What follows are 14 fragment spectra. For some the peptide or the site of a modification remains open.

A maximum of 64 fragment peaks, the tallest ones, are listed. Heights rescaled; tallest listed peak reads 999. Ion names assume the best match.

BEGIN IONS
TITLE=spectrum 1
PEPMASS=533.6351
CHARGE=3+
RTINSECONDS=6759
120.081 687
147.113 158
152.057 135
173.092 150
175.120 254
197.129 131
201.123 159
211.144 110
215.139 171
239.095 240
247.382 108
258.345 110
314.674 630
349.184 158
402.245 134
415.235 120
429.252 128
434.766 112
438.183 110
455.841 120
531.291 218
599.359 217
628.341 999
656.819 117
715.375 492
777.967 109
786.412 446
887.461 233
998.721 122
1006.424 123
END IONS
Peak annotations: 175.120 is y1+ +R | 402.245 is y3+ +QV | 531.291 is y4+ +E | 628.341 is y5+ +P | 314.674 is y5++ | 715.375 is y6+ +S | 786.412 is y7+ +A | 887.461 is y8+ +T | 599.359 is b6+ | 349.184 is y6-H2O++ | 173.092 is int(TA) | 197.129 is int(LT-H2O) | 211.144 is int(PL) | 215.139 is int(LT) | 429.252 is int(PLAF) | 120.081 is imm. F
Proposed peptide: IGPLAFLTASPEQVR
Probability: 99%
Next best: none in contention
Calculated monoisotopic mass: 1597.8828 Da; Precursor mass error: +0.4 ppm; Neutral mass: 1597.883 Da

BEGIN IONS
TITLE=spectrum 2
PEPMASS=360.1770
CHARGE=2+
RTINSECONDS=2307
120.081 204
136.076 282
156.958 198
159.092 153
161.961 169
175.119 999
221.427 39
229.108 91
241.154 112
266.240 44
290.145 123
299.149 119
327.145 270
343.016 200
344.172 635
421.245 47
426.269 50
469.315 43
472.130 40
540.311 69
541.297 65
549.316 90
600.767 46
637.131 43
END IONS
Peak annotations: none
Proposed peptide: unassigned
Neutral mass: 718.339 Da

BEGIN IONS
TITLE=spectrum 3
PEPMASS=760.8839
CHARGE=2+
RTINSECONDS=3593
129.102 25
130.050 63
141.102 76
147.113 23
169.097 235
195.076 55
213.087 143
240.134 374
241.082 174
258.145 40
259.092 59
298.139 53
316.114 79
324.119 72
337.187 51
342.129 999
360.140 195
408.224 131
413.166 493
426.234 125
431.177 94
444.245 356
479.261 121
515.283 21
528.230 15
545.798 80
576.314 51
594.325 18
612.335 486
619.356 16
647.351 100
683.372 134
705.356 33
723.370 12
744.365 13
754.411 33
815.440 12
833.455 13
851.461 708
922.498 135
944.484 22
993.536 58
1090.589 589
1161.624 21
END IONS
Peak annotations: 147.113 is y1+ +K | 444.245 is y4+ +PAE | 515.283 is y5+ +A | 612.335 is y6+ +P | 683.372 is y7+ +A | 754.411 is y8+ +A | 851.461 is y9+ +P | 426.234 is y9++ | 922.498 is y10+ +A | 993.536 is y11+ +A | 1090.589 is y12+ +P | 545.798 is y12++ | 1161.624 is y13+ +A | 130.050 is b1+ +(+42.01)-S | 259.092 is b2+ +E | 360.140 is b3+ +T | 431.177 is b4+ +A | 528.230 is b5+ +P | 129.102 is y1-H2O+ | 258.145 is y2-H2O+ | 594.325 is y6-H2O+ | 833.455 is y9-H2O+ | 241.082 is b2-H2O+ | 342.129 is b3-H2O+ | 413.166 is b4-H2O+ | 141.102 is int(AP-CO) | 169.097 is int(AP) | 240.134 is int(APA) | 298.139 is int(PAE) | 337.187 is int(PAAP) | 408.224 is int(PAAPA) | 479.261 is int(PAAPAA)
Proposed peptide: (+42.01)-SETAPAAPAAPAPAEK
Probability: 99%
Next best: none in contention
Calculated monoisotopic mass: 1519.7518 Da; Precursor mass error: +0.9 ppm; Neutral mass: 1519.753 Da

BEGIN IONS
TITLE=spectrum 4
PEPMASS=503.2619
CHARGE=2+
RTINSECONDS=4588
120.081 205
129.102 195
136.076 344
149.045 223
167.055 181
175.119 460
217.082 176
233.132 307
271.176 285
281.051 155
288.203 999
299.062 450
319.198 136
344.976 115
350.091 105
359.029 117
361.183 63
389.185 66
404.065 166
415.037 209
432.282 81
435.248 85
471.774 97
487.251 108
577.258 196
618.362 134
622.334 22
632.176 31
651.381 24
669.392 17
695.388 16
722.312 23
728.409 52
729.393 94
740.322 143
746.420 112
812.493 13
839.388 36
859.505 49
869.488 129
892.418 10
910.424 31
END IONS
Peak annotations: none
Proposed peptide: unassigned
Neutral mass: 1004.509 Da

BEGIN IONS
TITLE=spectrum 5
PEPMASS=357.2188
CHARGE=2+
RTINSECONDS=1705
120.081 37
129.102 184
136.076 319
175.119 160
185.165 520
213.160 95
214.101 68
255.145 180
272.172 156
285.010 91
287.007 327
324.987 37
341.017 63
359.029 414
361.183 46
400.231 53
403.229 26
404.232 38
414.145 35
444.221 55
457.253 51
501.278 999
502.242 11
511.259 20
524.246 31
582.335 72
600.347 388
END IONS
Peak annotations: 175.119 is y1+ +R | 501.278 is y5+ | 600.347 is y6+ +V | 213.160 is b2+ +LV | 582.335 is y6-H2O+ | 185.165 is a2+
Proposed peptide: LVPTGAR
Probability: 70%
Next best: none in contention
Neutral mass: 712.423 Da

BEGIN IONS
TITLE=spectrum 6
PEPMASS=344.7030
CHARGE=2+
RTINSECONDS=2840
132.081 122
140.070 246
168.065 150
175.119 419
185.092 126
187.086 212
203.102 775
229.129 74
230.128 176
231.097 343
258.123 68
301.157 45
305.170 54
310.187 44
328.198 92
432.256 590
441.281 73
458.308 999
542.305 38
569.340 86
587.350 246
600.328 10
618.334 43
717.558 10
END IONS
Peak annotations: none
Proposed peptide: unassigned
Neutral mass: 687.391 Da

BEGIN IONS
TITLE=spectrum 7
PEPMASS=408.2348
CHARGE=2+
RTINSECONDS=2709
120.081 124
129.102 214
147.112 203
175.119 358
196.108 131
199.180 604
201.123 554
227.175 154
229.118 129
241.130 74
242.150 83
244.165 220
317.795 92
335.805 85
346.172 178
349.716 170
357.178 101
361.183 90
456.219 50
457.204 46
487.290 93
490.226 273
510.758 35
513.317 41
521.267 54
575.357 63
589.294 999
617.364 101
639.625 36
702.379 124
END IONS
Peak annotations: 175.119 is y1+ +R | 361.183 is y3+ +AD | 490.226 is y4+ +E | 589.294 is y5+ +V | 702.379 is y6+ +I | 227.175 is b2+ +II | 199.180 is a2+ | 201.123 is int(VE-CO) | 229.118 is int(VE)
Proposed peptide: IIVEADR
Probability: 90%
Next best: none in contention
Calculated monoisotopic mass: 814.4549 Da; Precursor mass error: +0.2 ppm; Neutral mass: 814.455 Da

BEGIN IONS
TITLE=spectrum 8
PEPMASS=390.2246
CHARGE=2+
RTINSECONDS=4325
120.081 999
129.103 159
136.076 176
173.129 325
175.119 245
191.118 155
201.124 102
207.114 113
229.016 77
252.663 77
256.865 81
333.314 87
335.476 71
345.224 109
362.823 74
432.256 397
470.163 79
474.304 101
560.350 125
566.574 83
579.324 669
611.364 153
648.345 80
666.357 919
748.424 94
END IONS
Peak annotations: 175.119 is y1+ +R | 345.224 is y3+ +GL | 432.256 is y4+ +S | 579.324 is y5+ +F | 666.357 is y6+ +S | 201.124 is b2+ +LS | 648.345 is y6-H2O+ | 173.129 is a2+ | 120.081 is imm. F
Proposed peptide: LSFSGLR
Probability: 90%
Next best: none in contention
Calculated monoisotopic mass: 778.4337 Da; Precursor mass error: +1.2 ppm; Neutral mass: 778.435 Da

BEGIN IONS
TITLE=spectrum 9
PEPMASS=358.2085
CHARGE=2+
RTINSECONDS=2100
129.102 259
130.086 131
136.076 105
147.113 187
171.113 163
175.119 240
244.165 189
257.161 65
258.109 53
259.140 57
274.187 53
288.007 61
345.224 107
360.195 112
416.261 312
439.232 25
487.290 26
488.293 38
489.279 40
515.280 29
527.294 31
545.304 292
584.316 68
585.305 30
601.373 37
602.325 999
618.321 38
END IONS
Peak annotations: 175.119 is y1+ +R | 274.187 is y2+ +V | 345.224 is y3+ +A | 416.261 is y4+ +A | 545.304 is y5+ +E | 602.325 is y6+ +G | 171.113 is b2+ +LG | 257.161 is y2-NH3+ | 527.294 is y5-H2O+ | 584.316 is y6-H2O+ | 258.109 is int(GEA)
Proposed peptide: LGEAAVR
Probability: 98%
Next best: none in contention
Calculated monoisotopic mass: 714.4024 Da; Precursor mass error: +0.0 ppm; Neutral mass: 714.402 Da

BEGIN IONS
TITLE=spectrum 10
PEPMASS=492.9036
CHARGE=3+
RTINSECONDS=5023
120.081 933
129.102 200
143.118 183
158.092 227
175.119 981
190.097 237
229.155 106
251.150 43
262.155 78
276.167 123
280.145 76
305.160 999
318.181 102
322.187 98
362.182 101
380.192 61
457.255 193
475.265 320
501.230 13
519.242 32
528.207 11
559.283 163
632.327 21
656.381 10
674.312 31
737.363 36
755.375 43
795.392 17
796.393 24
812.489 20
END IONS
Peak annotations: none
Proposed peptide: not identified
Neutral mass: 1475.689 Da

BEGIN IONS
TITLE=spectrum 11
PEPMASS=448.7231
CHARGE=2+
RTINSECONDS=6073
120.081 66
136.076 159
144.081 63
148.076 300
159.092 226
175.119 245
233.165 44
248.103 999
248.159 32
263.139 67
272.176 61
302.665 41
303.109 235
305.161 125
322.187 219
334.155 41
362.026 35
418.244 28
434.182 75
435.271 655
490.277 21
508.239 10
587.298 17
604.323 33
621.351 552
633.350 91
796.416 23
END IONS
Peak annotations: none
Proposed peptide: unassigned
Neutral mass: 895.432 Da

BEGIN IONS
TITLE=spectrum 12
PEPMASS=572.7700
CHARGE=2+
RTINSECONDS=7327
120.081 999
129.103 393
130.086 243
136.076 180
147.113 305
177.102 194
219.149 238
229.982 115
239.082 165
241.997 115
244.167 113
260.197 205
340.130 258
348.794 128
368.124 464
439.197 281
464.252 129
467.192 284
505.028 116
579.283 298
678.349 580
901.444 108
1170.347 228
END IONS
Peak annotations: none
Proposed peptide: unassigned
Neutral mass: 1143.525 Da

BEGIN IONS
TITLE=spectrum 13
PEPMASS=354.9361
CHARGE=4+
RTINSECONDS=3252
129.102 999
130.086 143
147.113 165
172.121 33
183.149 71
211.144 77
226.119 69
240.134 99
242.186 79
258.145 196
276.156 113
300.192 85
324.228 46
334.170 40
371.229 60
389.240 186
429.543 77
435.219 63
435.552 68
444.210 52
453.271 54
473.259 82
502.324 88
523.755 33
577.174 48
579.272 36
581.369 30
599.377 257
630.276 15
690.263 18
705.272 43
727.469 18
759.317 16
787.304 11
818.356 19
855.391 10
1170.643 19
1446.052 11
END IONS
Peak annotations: none
Proposed peptide: not identified
Neutral mass: 1415.715 Da

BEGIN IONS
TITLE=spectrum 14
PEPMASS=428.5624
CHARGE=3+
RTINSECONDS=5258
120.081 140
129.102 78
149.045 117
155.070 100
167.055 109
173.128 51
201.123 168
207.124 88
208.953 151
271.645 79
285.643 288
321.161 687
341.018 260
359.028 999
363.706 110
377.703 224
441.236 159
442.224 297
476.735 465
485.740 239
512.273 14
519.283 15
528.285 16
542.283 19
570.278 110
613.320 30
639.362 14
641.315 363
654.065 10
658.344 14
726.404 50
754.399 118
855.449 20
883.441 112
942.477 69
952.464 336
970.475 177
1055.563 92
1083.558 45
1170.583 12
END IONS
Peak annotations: none
Proposed peptide: unidentified
Neutral mass: 1282.665 Da

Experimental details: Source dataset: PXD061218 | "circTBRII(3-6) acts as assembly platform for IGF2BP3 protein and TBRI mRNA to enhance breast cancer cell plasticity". The sample was taken from Homo sapiens. Experimental condition: strain: MDA-MB-231; material: cell lysate; extract: RNA pull-down with biotinylated antisense probe, on-bead tryptic digest. Proteins were proteolysed with trypsin. Instrument: Orbitrap Exploris 480, HCD.